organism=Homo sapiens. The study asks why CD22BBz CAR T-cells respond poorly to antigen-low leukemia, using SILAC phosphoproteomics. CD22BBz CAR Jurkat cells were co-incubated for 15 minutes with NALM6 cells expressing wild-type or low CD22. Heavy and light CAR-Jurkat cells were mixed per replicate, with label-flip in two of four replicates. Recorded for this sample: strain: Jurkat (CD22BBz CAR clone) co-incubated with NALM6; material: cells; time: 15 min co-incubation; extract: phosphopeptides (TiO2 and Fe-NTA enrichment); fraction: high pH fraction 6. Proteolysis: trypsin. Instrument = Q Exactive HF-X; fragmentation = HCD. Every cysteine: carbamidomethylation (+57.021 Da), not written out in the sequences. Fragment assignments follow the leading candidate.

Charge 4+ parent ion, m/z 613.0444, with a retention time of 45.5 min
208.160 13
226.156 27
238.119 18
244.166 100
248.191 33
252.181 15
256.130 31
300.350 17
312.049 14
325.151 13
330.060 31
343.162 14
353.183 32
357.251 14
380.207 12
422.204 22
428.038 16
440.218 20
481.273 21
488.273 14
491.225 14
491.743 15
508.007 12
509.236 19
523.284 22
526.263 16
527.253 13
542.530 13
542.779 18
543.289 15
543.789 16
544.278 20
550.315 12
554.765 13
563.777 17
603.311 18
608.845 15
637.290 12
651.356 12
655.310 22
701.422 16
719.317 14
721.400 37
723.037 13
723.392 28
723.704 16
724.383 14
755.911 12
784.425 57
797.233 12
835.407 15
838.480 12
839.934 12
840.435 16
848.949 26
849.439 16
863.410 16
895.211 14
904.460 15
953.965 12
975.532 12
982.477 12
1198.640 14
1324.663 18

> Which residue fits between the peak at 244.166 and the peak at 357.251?
The step is 113.085; leucine or isoleucine (L/I) has residue mass 113.084 and matches it.

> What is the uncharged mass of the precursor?
Computed: 2448.148 Da. Method: (m/z − 1.00728) × 4.

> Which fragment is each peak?
m/z 244.17: y2 +PK
m/z 357.25: y3 +L
m/z 701.42: y7
m/z 838.48: y8 +H
m/z 975.53: y9 +H
m/z 488.27: y9^2
m/z 608.85: y11^2 +LQ
m/z 721.40: y13^2 +PQ
m/z 481.27: y13^3
m/z 353.18: b4
m/z 440.22: b5 +S
m/z 655.31: b7 +SQ
m/z 226.16: y2-18
m/z 543.79: y10-17^2
m/z 755.91: y14-98^2
m/z 784.43: y15-98^2
m/z 848.95: y16-98^2
m/z 422.20: b5-18
m/z 509.24: b6-18
m/z 637.29: b7-18
m/z 238.12: SPA-18 internal
m/z 256.13: SPA internal
m/z 343.16: SPAS internal

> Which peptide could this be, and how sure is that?
PSPASSQEGS[+79.9663]PQLQHHSSGILPK
Probability correct: 0.98

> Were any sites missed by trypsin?
Count: 0.

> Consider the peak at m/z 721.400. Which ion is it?
Ion y13^2 is the peak at m/z 721.400: the last 13 residues (PQLQHHSSGILPK), charge 2+.